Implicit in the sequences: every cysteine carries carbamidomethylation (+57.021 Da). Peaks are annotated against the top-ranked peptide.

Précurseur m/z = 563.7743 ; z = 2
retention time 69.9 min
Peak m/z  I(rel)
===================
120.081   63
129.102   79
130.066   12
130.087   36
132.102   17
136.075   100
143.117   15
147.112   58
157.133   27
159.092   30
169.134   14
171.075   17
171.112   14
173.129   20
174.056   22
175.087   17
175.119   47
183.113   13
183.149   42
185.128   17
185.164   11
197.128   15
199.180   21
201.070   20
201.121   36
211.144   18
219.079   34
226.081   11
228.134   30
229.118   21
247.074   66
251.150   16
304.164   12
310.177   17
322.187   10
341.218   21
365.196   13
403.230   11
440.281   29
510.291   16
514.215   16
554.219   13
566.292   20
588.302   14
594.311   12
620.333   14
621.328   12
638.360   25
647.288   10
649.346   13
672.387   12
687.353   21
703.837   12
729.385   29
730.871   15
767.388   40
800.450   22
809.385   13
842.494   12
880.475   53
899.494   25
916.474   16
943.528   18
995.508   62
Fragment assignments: 147.11 y1 +K, 310.18 y2 +Y, 510.29 y4 +SL, 638.36 y5 +Q, 767.39 y6 +E, 880.48 y7 +L, 995.51 y8 +D, 247.07 b2 +MD, 129.10 y1-H2O, 130.09 y1-NH3, 620.33 y5-H2O, 621.33 y5-NH3, 219.08 a2, 136.08 Y immonium
Best match: MDLEQSLYK [99%]
Chemical formula: C49H79N11O17S
Precursor error: -3.2 ppm
Share of listed intensity explained: 39%
Bond coverage: 7 of 8
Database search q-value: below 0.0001
Neutral mass: 1125.534 Da

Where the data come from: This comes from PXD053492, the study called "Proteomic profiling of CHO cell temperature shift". The sample derives from Cricetulus griseus. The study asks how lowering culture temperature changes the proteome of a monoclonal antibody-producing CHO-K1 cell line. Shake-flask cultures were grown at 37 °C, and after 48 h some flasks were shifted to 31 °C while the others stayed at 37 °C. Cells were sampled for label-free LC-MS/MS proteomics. Recorded for this sample: strain: CHO-K1 (monoclonal antibody producing); material: cells; medium: SFM-II; treatment: temperature shift to 31 °C. Proteins were digested with trypsin. MS2 spectra: HCD, acquired on Orbitrap Eclipse.